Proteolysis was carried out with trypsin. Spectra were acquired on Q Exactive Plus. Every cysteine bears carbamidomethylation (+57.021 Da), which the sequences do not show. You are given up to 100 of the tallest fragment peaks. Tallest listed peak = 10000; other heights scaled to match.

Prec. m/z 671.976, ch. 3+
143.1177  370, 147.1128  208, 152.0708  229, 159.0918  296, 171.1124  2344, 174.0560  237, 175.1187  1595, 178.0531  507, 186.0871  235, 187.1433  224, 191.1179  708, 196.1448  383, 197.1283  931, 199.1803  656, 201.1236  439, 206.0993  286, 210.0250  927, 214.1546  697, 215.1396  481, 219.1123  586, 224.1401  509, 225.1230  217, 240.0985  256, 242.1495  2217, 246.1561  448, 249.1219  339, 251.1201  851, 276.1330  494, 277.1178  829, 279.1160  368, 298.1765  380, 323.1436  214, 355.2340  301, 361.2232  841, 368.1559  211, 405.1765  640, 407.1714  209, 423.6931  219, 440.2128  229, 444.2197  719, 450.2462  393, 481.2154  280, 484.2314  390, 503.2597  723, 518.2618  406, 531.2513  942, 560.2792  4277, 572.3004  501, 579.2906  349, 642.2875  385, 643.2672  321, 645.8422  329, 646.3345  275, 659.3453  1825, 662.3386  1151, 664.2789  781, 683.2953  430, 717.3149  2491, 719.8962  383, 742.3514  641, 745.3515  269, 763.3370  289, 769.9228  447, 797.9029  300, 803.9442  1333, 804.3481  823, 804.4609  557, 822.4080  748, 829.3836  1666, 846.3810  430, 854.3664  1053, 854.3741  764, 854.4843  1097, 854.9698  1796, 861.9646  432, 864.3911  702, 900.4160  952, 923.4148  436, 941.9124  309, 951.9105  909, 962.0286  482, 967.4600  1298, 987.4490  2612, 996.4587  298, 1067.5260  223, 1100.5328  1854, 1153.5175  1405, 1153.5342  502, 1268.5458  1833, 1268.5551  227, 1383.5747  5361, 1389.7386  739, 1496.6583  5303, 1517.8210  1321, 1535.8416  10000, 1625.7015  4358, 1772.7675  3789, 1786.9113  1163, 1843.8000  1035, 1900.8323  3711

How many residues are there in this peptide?
Number of residues: 19.

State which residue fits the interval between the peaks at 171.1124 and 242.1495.
The distance between the peaks is 71.0371, which fits the residue mass of alanine (A), 71.0371.

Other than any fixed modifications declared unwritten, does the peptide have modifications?
No, nothing to report.

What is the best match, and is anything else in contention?
IGAFEIDDGELHGESPGDR
Assignment confidence: 99%

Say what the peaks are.
a2 at 143.1177, b2 at 171.1124, y1 at 175.1187, internal AF-CO at 191.1179, a3 at 214.1546, internal AF at 219.1123, b3-H2O at 224.1401, b3 at 242.1495, internal FE-CO at 249.1219, internal GAF at 276.1330, internal FE at 277.1178, internal GAFE at 405.1765, y4 at 444.2197, y9^2+ at 484.2314, b5 at 518.2618, y5 at 531.2513, y6-H2O at 642.2875, y6-NH3 at 643.2672, y7 at 717.3149, y15-H2O^2+ at 804.3481, y8 at 854.3741, b9-H2O at 900.4160, y18-H2O^2+ at 941.9124, y9 at 967.4600, y11 at 1153.5175, y12 at 1268.5458, y13 at 1383.5747, y14 at 1496.6583, y15 at 1625.7015, y16 at 1772.7675, y17 at 1843.8000, y18 at 1900.8323
Probably mixed in: MFQQEVTITAPNGLHTRPAAQFVK [z=4] - y1 at 147.1128, b2 at 279.1160, b3 at 407.1714, b5 at 664.2789, b7 at 864.3911, y14 at 1535.8416